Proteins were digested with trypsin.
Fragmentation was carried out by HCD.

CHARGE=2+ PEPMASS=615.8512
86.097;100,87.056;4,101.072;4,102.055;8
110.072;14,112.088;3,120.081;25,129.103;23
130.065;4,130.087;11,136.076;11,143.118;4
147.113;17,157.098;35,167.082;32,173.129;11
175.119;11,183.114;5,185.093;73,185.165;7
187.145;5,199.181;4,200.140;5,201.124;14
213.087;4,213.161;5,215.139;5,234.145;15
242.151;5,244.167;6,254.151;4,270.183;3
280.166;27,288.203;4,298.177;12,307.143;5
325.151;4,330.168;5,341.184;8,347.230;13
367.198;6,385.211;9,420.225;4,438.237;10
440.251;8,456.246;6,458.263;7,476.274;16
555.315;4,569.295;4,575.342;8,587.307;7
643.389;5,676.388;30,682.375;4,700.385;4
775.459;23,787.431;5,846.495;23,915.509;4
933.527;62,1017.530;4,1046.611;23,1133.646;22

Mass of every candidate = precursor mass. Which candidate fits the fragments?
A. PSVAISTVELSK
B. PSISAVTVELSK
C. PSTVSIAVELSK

Option B: PSISAVTVELSK. Matched b and y fragment ions: 10 for A, 16 for B and 10 for C.

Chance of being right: 99%
Ion assignments: [(86.10, "L/I immonium"), (102.06, "E immonium"), (129.10, "y1-H2O"), (130.09, "y1-NH3"), (147.11, "y1"), (157.10, "a2"), (167.08, "b2-H2O"), (173.13, "internal SI-CO"), (183.11, "internal SI-H2O"), (185.09, "b2"), (201.12, "internal SI"), (234.15, "y2"), (270.18, "a3"), (280.17, "b3-H2O"), (298.18, "b3"), (330.17, "internal TVE"), (347.23, "y3"), (367.20, "b4-H2O"), (385.21, "b4"), (438.24, "b5-H2O"), (456.25, "b5"), (458.26, "y4-H2O"), (476.27, "y4"), (555.32, "b6"), (575.34, "y5"), (676.39, "y6"), (775.46, "y7"), (846.50, "y8"), (915.51, "y9-H2O"), (933.53, "y9"), (1046.61, "y10"), (1133.65, "y11")]